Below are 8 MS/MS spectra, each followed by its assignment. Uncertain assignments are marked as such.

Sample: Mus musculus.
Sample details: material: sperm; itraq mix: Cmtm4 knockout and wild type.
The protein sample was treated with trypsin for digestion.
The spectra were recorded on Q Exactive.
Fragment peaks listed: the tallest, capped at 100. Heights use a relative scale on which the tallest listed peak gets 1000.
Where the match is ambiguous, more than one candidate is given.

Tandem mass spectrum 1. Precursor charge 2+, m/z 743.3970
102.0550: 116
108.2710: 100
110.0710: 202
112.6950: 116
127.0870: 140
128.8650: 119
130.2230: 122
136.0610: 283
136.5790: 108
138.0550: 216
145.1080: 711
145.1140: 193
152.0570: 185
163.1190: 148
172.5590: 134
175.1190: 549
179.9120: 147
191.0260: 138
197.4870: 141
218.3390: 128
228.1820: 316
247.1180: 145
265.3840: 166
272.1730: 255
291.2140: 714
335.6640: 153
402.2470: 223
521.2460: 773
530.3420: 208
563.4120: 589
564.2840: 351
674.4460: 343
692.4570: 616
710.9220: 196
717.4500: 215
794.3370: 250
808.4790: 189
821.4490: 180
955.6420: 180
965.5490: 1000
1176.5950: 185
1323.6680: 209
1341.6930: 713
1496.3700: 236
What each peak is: 291.21 = y1; 563.41 = y2; 692.46 = y3; 965.55 = y6; 521.25 = b3; 794.34 = b6; 674.45 = y3-H2O; 1176.60 = y8-H2O; 102.06 = imm E; 145.11 = intact tag
Match: [+144.1021]-FNDGTDEK[+144.1021]K[+144.1021]
Posterior probability: 55%
Other possibilities: other (45%)

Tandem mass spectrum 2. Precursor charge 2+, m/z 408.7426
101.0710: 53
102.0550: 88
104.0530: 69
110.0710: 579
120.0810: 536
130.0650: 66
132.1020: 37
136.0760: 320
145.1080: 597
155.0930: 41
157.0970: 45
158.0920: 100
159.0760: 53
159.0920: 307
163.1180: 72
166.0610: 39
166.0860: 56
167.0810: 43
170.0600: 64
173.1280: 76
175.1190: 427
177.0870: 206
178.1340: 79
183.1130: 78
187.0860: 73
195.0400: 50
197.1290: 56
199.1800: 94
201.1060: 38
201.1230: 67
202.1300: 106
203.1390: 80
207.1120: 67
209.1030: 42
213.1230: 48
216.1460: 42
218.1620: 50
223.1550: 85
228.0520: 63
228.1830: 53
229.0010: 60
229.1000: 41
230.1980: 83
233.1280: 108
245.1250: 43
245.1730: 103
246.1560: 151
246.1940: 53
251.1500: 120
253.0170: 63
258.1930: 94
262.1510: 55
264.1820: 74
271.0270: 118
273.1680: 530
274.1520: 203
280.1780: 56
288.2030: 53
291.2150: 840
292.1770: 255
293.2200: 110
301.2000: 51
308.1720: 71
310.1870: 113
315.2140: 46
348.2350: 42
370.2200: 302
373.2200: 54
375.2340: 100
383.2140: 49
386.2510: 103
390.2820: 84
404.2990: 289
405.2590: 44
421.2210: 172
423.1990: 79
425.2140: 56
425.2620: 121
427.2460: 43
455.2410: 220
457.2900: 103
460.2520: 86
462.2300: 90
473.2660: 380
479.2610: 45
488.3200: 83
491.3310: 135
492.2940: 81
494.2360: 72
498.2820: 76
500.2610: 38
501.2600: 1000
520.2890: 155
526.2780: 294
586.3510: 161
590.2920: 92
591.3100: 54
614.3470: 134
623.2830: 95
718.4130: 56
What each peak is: nothing assigned
Match: no reliable match

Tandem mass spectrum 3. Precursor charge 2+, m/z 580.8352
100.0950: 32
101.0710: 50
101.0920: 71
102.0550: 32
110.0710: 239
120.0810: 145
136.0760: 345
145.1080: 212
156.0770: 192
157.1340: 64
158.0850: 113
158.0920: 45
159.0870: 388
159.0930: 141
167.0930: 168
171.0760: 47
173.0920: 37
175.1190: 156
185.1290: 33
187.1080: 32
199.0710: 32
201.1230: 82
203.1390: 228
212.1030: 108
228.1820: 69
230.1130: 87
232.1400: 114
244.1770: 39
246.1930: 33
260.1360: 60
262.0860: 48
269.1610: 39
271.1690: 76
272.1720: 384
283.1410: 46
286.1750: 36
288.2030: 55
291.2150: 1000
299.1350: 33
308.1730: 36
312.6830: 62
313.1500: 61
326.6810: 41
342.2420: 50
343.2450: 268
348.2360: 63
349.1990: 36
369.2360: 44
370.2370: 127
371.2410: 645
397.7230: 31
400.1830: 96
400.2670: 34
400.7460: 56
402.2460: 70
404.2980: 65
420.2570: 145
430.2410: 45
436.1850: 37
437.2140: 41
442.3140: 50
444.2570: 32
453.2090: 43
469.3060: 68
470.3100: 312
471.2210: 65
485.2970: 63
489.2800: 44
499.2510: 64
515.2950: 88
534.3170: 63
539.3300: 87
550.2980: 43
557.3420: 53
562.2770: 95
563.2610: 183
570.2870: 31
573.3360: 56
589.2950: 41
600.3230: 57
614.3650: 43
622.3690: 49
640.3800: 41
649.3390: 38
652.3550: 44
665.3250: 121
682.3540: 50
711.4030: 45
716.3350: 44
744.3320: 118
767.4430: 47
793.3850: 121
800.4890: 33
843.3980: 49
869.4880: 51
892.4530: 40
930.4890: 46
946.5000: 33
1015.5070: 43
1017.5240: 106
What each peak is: nothing assigned
Match: no confident match

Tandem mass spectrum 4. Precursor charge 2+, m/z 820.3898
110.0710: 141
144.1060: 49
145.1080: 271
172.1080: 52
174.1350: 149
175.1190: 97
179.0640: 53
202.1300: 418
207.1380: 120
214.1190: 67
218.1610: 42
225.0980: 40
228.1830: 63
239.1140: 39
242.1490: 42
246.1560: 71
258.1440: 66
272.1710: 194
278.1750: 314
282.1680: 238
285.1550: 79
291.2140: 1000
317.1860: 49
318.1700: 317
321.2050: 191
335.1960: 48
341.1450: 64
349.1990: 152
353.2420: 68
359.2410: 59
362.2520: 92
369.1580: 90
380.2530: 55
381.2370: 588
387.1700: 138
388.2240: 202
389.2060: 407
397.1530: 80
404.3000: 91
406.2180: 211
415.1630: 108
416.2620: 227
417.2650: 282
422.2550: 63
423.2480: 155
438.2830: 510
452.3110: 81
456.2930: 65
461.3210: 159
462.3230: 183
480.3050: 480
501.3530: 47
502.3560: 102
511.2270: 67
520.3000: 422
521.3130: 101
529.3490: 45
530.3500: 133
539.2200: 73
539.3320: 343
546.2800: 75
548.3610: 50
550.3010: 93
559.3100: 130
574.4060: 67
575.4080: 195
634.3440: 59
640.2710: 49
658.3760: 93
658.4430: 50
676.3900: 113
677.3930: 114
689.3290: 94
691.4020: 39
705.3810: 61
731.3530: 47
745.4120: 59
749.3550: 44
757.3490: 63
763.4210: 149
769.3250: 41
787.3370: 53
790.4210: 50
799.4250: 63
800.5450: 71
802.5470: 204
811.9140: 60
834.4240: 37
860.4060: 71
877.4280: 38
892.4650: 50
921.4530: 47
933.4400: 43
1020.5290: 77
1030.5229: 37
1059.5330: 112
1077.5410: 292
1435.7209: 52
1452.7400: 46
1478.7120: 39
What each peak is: nothing assigned
Match: no reliable match

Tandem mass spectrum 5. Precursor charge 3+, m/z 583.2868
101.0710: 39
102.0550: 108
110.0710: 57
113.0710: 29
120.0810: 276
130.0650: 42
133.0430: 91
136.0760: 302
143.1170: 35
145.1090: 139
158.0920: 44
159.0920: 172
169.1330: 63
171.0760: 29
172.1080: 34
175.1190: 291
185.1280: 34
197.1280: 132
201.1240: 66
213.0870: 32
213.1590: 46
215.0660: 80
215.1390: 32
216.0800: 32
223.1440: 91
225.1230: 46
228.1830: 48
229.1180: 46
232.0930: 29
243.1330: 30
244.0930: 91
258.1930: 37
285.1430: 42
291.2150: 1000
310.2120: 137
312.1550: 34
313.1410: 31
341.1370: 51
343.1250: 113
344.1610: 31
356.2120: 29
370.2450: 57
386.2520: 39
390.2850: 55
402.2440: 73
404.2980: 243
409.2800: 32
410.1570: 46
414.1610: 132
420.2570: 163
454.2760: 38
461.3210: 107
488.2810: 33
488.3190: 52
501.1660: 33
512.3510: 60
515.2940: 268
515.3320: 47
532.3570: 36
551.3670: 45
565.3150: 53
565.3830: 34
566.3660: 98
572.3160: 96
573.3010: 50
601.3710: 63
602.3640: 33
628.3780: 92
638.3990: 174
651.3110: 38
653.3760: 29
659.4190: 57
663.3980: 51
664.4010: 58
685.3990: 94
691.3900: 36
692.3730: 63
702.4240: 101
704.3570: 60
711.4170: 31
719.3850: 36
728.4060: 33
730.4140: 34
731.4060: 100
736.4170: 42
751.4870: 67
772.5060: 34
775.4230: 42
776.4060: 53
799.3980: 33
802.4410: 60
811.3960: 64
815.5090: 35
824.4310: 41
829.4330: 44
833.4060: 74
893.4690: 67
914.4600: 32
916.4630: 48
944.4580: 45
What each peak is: nothing assigned
Match: not identified

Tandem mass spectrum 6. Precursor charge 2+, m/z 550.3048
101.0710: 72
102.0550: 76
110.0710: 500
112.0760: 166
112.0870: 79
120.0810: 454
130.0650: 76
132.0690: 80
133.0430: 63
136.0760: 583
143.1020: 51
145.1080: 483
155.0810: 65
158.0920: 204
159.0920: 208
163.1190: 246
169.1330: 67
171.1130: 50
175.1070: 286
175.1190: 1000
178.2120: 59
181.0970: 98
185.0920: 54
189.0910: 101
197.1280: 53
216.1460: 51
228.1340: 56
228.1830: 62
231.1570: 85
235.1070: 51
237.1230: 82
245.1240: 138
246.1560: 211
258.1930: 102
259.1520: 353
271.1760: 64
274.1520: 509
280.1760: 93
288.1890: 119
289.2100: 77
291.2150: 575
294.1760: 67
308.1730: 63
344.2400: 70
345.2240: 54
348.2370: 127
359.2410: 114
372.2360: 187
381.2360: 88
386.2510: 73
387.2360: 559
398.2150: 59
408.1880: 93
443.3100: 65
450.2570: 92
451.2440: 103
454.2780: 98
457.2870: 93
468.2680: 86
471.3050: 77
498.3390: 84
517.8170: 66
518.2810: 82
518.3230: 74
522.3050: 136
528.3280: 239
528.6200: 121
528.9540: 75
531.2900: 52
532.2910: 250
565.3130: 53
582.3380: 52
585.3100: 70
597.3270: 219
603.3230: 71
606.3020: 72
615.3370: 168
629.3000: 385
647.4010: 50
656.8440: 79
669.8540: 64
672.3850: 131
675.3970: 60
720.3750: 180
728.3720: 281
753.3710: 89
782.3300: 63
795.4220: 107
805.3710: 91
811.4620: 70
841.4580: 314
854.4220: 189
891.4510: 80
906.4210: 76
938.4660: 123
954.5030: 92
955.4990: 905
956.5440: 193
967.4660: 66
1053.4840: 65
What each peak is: 175.12 = y1; 629.30 = y5; 728.37 = y6; 841.46 = y7; 259.15 = b1; 372.24 = b2; 471.31 = b3; 528.33 = b4; 675.40 = b5; 158.09 = y1-NH3; 245.12 = y2-NH3; 408.19 = y3-NH3; 454.28 = b3-NH3; 231.16 = a1; 344.24 = a2; 443.31 = a3; 647.40 = a5; 112.09 = imm R-NH3; 120.08 = imm F; 136.08 = imm Y; 145.11 = intact tag
Match: [+144.1021]-NLVGFYSR
Posterior probability: 85%
Other possibilities: other (15%)

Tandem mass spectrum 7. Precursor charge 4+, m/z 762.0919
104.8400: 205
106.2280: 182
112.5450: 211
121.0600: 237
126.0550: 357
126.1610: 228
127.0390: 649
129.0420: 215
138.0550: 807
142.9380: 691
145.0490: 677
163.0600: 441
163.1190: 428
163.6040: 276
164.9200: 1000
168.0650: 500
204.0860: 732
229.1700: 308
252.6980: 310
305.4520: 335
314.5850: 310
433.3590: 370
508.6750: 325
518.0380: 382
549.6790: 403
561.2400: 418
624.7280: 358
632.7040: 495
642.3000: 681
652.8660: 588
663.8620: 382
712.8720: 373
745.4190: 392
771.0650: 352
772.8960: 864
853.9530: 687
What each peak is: nothing assigned
Match: not identified

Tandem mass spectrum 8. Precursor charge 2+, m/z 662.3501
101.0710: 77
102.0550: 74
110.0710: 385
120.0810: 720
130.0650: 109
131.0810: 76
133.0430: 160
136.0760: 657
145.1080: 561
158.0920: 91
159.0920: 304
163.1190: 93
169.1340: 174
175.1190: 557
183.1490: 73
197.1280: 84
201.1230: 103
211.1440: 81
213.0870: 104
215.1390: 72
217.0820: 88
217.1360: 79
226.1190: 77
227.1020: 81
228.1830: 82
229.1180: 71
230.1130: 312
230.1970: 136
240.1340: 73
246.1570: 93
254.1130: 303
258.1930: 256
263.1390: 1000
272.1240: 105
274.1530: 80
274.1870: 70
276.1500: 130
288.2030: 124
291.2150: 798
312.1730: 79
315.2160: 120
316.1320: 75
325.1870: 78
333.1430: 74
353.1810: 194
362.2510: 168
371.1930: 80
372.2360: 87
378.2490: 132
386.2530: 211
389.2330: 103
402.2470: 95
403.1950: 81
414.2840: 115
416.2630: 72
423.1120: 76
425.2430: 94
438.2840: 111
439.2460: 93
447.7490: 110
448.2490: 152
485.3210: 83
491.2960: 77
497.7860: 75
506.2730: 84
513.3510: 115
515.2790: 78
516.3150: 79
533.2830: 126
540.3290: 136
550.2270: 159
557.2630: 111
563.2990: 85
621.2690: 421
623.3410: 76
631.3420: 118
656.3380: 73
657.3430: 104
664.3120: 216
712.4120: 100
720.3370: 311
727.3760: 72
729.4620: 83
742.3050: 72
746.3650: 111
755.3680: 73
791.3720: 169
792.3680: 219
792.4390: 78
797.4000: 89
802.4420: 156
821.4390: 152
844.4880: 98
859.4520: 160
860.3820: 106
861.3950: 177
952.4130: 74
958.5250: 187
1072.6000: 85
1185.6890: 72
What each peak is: nothing assigned
Match: unassigned